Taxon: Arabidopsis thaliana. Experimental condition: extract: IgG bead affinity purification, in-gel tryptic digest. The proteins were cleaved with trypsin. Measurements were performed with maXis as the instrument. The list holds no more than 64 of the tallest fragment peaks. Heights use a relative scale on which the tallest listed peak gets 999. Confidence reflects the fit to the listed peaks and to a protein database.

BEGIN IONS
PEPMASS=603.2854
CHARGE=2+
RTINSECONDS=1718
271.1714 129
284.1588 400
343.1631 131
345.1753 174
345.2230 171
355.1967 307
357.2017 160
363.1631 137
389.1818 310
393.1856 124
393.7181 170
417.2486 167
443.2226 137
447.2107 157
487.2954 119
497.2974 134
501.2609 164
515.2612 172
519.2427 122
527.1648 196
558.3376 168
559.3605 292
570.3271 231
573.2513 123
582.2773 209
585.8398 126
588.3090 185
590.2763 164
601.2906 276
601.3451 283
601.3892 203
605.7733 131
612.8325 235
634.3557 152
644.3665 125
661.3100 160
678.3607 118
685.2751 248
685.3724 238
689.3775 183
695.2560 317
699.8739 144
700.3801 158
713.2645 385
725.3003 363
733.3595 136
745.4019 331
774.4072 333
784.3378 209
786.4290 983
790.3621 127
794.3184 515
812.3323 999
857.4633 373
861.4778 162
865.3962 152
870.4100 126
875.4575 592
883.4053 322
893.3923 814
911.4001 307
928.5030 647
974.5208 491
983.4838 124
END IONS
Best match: VVNC[Carbamidomethyl]HDSVIY
Confidence in the match: 98%
Fragment assignments: b6 725.3003; b7 812.3323; b8 911.4001; b7-H2O 794.3184; a7 784.3378; a8 883.4053